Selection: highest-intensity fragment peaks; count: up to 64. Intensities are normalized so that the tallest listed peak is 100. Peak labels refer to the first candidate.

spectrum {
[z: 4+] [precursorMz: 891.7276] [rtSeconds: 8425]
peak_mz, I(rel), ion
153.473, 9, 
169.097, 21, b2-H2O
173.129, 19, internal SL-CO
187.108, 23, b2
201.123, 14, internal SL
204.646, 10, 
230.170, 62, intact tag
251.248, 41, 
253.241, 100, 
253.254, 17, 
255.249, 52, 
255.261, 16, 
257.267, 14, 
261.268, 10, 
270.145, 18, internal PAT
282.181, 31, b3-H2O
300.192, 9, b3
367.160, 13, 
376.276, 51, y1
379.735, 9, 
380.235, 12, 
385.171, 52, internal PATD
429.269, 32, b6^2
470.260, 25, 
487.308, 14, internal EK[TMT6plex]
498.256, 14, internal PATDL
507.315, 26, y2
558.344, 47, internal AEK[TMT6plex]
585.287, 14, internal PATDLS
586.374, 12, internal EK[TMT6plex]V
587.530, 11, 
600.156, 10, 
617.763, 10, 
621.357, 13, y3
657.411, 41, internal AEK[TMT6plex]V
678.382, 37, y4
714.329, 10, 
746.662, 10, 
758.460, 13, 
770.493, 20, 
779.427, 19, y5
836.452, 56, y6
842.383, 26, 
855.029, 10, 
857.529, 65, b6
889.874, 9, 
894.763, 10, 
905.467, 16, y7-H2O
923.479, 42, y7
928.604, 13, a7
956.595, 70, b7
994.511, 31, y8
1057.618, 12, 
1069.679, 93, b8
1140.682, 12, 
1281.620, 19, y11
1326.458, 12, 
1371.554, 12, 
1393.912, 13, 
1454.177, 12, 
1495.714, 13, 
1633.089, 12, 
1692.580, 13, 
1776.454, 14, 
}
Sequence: VSLAEK[TMT6plex]VIPATDLSEQISTAGTEASGTGNMK[TMT6plex]
Conf.: 0.90
Chemical formula: C146[13C]8H261N37[15N]2O54S; Explained intensity: 62%; Bond coverage: 14 of 30; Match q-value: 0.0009; Measured neutral mass: 3562.881 Da

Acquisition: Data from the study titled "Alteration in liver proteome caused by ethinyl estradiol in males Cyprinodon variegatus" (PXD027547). Origin (species): Cyprinodon variegatus. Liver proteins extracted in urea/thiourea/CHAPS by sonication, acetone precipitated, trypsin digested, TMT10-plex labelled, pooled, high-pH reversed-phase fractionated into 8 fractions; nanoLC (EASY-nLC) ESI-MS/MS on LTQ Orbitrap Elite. Experimental condition: run type: fraction series; material: liver; sex: male; TMT mix: 5 ethinyl estradiol 100 ng/L pools and 5 solvent control (DMSO) pools; time: 7 days exposure. The proteins underwent trypsin digestion. Data acquired on LTQ Orbitrap Elite.